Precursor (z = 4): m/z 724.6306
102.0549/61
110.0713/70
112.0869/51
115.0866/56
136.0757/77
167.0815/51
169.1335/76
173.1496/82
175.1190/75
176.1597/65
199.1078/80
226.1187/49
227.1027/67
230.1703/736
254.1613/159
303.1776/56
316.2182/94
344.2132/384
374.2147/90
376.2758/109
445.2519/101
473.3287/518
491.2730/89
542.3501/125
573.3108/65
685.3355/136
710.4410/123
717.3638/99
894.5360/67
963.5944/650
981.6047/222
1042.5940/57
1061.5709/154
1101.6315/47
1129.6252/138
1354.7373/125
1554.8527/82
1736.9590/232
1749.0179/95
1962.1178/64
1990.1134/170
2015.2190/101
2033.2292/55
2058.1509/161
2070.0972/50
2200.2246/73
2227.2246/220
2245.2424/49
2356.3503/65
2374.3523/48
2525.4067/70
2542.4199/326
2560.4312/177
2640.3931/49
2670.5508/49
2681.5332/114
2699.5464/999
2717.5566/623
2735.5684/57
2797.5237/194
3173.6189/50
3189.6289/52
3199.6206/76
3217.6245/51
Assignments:
y1 +K(+229.16): 376.28
y2 +P: 473.33
y7: 1061.57
b1 +(+229.16)-N: 344.21
b4 +PED: 685.34
b5 +K(+229.16): 1042.59
b6 +S: 1129.63
b8 +PQ: 1354.74
b10 +LS: 1554.85
y3-98: 542.35
y5-98: 710.44
y7-98: 963.59
b12-98: 1736.96
b14-98: 1990.11
a1: 316.22
a6: 1101.63
imm. E: 102.05
imm. R-17: 112.09
tag ion: 230.17
Top hit: (+229.16)-NPEDK(+229.16)SPQLSLS(+79.97)PRPAS(+79.97)PK(+229.16)
Certainty: 0.99
Alternatives: -
Elemental formula: C112[13C]12H208N29[15N]3O42P2 | Bond coverage: 9 of 18 | Protein's organism: Homo sapiens | Observed mass: 2894.493 Da

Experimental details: This sample is of Homo sapiens origin. The enzyme used for digestion was trypsin. Instrument used: Q Exactive HF-X. The software merged each recognised isotope cluster into one peak at charge 1.